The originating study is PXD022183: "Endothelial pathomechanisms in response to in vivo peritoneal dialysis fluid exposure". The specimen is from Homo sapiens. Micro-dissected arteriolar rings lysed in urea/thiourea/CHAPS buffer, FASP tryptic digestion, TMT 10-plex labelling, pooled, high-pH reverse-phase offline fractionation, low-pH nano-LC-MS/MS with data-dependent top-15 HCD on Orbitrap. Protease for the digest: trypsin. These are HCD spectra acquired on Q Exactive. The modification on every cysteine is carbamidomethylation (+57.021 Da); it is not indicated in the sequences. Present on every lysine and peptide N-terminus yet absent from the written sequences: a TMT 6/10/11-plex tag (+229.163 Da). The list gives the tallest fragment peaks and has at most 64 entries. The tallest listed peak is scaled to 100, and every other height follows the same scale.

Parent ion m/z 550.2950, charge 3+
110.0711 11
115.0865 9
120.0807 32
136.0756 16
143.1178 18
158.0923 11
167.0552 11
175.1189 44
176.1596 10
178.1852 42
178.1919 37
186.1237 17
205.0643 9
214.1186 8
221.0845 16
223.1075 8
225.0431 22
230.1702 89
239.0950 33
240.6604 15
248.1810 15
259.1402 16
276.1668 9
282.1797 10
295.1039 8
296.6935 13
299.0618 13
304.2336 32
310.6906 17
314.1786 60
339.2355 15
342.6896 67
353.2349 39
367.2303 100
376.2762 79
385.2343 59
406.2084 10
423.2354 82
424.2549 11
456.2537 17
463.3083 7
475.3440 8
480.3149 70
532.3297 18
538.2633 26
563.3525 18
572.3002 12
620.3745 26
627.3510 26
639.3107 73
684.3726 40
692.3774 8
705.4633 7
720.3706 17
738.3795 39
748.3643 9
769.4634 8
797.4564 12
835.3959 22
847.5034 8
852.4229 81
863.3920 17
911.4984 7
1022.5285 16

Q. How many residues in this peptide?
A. The peptide has 12 residues.

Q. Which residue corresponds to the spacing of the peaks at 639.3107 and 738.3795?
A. The match is valine (V): gap 99.0688, residue mass 99.0684.

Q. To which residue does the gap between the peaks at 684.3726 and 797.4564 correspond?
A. Difference 113.0838, in line with leucine or isoleucine (L/I) (residue mass 113.0841).

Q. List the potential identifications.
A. HLM(+15.99)GINVTDFTR
Estimated confidence: secure

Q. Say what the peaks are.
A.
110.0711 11 Imm-H
115.0865 9 unknown
120.0807 32 Imm-F
136.0756 16 unknown
143.1178 18 unknown
158.0923 11 y1-17
167.0552 11 unknown
175.1189 44 y1
176.1596 10 unknown
178.1852 42 unknown
178.1919 37 unknown
186.1237 17 internal NV-28
205.0643 9 internal M(+15.99)G
214.1186 8 internal NV
221.0845 16 unknown
223.1075 8 unknown
225.0431 22 unknown
230.1702 89 whole tag
239.0950 33 unknown
240.6604 15 b2^2
248.1810 15 unknown
259.1402 16 y2-17
276.1668 9 y2
282.1797 10 unknown
295.1039 8 unknown
296.6935 13 unknown
299.0618 13 unknown
304.2336 32 unknown
310.6906 17 unknown
314.1786 60 b3^2
339.2355 15 a1
342.6896 67 b4^2
353.2349 39 unknown
367.2303 100 b1
376.2762 79 unknown
385.2343 59 unknown
406.2084 10 y3-17
423.2354 82 y3
424.2549 11 unknown
456.2537 17 b6^2
463.3083 7 unknown
475.3440 8 unknown
480.3149 70 b2
532.3297 18 unknown
538.2633 26 y4
563.3525 18 b3-64
572.3002 12 unknown
620.3745 26 b4-64
627.3510 26 b3
639.3107 73 y5
684.3726 40 b4
692.3774 8 unknown
705.4633 7 unknown
720.3706 17 y6-18
738.3795 39 y6
748.3643 9 unknown
769.4634 8 a5
797.4564 12 b5
835.3959 22 y7-17
847.5034 8 b6-64
852.4229 81 y7
863.3920 17 unknown
911.4984 7 b6
1022.5285 16 y9

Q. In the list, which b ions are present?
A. b1, b2, b3, b4, b5 and b6.

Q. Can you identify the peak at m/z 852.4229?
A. That's y7 at m/z 852.4229, in other words the last 7 residues (NVTDFTR), charge 1+.

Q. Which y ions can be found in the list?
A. y1, y2, y3, y4, y5, y6, y7 and y9.